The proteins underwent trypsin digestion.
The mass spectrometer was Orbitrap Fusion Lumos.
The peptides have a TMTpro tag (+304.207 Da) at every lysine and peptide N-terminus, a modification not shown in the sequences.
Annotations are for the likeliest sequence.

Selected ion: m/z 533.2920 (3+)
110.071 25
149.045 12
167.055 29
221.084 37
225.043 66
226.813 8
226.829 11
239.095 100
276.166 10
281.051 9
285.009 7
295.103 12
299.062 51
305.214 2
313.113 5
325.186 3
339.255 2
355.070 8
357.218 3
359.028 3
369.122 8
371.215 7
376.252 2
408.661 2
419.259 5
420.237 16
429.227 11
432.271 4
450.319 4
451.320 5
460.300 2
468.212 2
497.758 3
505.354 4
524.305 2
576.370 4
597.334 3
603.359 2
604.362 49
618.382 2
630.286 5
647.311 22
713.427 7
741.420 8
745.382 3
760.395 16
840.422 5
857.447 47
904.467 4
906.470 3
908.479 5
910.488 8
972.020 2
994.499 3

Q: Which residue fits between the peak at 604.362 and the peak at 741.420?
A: Delta = 137.058; match: histidine (H) (residue mass 137.059).

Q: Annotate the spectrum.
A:
ion	m/z
y2	276.166
y5	647.311
y6	760.395
y7	857.447
y7²⁺	429.227
y8	994.499
y8²⁺	497.758
b1	420.237
b3	604.362
b4	741.420
b4²⁺	371.215
b8²⁺	597.334
y5-NH3	630.286
y7-NH3	840.422
b7-H2O²⁺	524.305
a3	576.370
a4	713.427
internal PLN	325.186
Imm-H	110.071
cleaved tag	305.214

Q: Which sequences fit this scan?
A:
* DIAHPLNQETR, 0.99

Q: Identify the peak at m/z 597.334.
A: m/z 597.334 is identified as b8²⁺, representing the first 8 residues (DIAHPLNQ), charge 2+.

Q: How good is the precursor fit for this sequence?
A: -0.2 ppm, based on a calculated m/z of 533.2921.

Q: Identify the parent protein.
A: Putative septation protein SpoVG (spoVG, Q6MJH6), residues 58 to 68.